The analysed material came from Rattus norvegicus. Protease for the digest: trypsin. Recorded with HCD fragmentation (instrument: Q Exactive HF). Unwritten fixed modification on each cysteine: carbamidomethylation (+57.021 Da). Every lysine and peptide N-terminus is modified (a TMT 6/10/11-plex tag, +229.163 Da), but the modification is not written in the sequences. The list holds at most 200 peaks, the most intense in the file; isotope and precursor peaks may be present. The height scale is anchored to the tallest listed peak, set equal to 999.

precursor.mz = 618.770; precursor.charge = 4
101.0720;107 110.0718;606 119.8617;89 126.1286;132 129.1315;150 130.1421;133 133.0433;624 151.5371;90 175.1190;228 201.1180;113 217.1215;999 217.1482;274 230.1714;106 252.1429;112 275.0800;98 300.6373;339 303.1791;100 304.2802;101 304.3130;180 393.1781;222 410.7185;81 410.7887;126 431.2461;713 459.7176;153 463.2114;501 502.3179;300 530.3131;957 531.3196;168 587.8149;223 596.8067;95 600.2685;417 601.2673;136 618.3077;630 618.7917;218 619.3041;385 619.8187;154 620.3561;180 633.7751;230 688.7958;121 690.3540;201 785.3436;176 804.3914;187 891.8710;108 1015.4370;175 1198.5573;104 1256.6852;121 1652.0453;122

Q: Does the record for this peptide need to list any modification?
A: No, none to report.

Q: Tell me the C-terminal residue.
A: Arginine (R).

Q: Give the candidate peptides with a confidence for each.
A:
#1 SGGVCNNCQHNTEGQHCQR, very high

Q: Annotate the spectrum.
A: immonium Q (101.0720); immonium H (110.0718); tag reporter (126.1286); tag reporter (129.1315); tag reporter (130.1421); immonium C(cam) (133.0433); y1 (175.1190); intact tag (230.1714); int CN (275.0800); y4^2+ (300.6373); y2 (303.1791); y6^2+ (393.1781); b3 (431.2461); y3 (463.2114); a4 (502.3179); b4 (530.3131); b4 isotope (531.3196); y4 (600.2685); y4 isotope (601.2673); y10^2+ (633.7751); y11-18^2+ (688.7958); b5 (690.3540); y6 (785.3436); b6 (804.3914); y14^2+ (891.8710); y8 (1015.4370)

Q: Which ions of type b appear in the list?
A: b3, b4, b5 and b6.

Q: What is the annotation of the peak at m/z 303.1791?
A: The ion at m/z 303.1791 is y2, corresponding to the last 2 residues (QR), charge 1+.